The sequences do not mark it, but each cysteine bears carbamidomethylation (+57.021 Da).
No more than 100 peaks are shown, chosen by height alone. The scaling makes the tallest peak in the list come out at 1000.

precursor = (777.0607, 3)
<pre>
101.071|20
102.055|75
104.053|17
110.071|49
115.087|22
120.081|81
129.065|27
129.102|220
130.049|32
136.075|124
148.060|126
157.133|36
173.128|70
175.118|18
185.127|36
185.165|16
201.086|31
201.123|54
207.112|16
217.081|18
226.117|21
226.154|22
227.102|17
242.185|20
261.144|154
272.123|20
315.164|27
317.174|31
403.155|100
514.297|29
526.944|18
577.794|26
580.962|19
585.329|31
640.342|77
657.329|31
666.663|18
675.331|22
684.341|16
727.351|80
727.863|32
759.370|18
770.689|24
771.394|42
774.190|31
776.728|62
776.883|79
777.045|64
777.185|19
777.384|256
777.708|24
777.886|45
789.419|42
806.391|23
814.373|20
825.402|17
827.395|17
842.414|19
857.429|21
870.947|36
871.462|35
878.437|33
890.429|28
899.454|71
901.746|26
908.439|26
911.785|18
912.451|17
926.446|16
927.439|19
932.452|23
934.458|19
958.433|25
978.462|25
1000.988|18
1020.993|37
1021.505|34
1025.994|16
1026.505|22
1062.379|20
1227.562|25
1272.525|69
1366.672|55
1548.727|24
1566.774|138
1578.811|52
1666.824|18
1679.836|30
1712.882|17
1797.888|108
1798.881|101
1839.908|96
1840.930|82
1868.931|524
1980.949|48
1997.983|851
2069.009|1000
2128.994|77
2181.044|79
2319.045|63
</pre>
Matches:
1. SNIKAAWGKIGGHGAEYGAEALE, good, 90%
Mods: none
Formula: C103H157N29O33
Calculated monoisotopic mass: 2328.1499 Da
Bond coverage: 10 of 22
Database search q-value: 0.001
Ions assigned: 148.060 -> y1, 261.144 -> y2, 908.439 -> y18(2+), 315.164 -> b3, 514.297 -> b5, 585.329 -> b6, 789.419 -> b16(2+), 870.947 -> b17(2+), 1797.888 -> b18, 899.454 -> b18(2+), 1868.931 -> b19, 1997.983 -> b20, 2069.009 -> b21, 130.049 -> y1-18, 926.446 -> b19-17(2+), 1980.949 -> b20-17, 1025.994 -> b21-18(2+), 1840.930 -> a19, 771.394 -> precursor-17(3+), 101.071 -> internal-GA-28, 129.065 -> internal-GA, 157.133 -> internal-AL-28, 185.127 -> internal-AL, 201.086 -> internal-AE, 242.185 -> internal-IK, 272.123 -> internal-AEA, 102.055 -> imm E, 110.071 -> imm H, 136.075 -> imm Y, 1798.881 -> b18 isotope

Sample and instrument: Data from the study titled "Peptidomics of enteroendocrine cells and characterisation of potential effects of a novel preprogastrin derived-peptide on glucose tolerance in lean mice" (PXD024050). This sample is of Mus musculus origin. Proteolytic digestion was not part of the sample preparation. Acquisition instrument: Q Exactive.